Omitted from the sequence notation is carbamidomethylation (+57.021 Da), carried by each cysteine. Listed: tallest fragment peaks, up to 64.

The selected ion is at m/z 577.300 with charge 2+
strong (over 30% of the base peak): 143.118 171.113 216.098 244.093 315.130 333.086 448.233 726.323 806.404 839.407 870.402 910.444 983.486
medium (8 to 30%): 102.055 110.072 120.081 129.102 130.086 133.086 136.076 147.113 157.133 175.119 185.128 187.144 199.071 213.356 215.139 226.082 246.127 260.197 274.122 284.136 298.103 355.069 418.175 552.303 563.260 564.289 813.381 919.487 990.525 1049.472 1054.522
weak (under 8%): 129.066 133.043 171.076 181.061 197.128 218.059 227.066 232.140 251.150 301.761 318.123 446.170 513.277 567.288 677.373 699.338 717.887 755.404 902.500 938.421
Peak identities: 147.113 y1+ +K, 260.197 y2+ +L, 552.303 y4+ +YE, 699.338 y5+ +M[Oxidation], 813.381 y6+ +N, 870.402 y7+ +G, 983.486 y8+ +L, 1054.522 y9+ +A, 171.113 b2+ +VA, 129.102 y1-H2O+, 130.086 y1-NH3+, 806.404 y7-CH4SO+, 919.487 y8-CH4SO+, 990.525 y9-CH4SO+, 143.118 a2+, 102.055 immonium E, 136.076 immonium Y
ID: VALGNM[Oxidation]YELK
Estimated confidence: 0.99
Modified residues: oxidation on M6
Chemical formula: C51H84N12O16S
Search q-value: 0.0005
From protein: Poly [ADP-ribose] polymerase 1 (PARP1, P09874)
Residues: 924-933
Taxon: Homo sapiens
Neutral mass: 1152.585 Da
Cleavage: one end was not made by the enzyme
Stretches of unproven order: Y7-E8

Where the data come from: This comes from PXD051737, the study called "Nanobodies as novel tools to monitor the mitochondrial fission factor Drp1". Species: Homo sapiens. The sample: strain: U2OS; material: cell lysate pull-down (bound fraction); extract: nanotrap immunoprecipitation. Proteolysis: trypsin. Spectra were acquired on Q Exactive HF. Peaks come from MaxQuant's processed lists, in which most multiply charged fragments are given as 1+.